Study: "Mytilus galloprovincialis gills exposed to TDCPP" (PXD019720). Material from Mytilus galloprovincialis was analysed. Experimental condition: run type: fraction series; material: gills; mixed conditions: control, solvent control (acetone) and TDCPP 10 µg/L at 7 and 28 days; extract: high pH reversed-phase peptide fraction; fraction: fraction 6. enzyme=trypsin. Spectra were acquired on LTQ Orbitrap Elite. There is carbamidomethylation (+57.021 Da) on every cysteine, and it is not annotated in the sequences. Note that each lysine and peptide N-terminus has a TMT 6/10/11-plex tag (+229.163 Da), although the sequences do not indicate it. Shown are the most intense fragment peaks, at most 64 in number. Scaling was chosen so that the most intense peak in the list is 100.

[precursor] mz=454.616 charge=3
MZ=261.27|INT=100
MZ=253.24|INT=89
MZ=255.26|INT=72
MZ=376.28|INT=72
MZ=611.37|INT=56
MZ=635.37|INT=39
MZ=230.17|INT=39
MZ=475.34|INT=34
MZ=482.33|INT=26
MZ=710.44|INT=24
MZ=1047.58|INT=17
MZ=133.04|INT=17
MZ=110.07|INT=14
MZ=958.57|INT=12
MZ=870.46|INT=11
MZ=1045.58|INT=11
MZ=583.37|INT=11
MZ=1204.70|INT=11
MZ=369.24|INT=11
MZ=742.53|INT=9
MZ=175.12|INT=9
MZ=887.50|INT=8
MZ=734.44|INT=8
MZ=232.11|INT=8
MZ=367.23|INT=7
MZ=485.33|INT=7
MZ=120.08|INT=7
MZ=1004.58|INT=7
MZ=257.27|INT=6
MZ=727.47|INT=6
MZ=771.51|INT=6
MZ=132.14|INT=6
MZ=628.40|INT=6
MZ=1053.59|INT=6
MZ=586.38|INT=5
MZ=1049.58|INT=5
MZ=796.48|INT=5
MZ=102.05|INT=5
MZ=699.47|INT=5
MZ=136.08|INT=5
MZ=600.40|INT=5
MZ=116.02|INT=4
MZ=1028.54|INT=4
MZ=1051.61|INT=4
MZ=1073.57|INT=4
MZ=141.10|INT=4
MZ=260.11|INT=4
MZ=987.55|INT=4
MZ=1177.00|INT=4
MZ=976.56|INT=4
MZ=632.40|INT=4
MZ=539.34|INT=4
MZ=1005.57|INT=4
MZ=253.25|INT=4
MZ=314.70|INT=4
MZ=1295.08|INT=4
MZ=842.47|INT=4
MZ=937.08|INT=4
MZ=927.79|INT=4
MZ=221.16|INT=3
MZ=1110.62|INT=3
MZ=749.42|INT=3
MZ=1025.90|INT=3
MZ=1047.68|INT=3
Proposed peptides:
  RLEVCVK - 0.99
Modifications: only the fixed ones
Monoisotopic mass: 1360.8266 Da
Matched intensity: 41%
Cleavages seen: 4 of 6
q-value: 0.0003
Protein: Uncharacterized protein (MGAL_10B065112, A0A8B6FZZ5)
Position in protein: 607-613
Species: Mytilus galloprovincialis
Residues whose order the peaks leave open: R1-E3
Fragment matches:
102.05	immonium E
133.04	immonium C(cam)
230.17	tag ion
314.70	b3(2+)
376.28	y1
475.34	y2
482.33	b2-17
600.40	a3
611.37	b3-17
628.40	b3
635.37	y3
699.47	a4
710.44	b4-17
727.47	b4
734.44	y4
870.46	b5-17
887.50	b5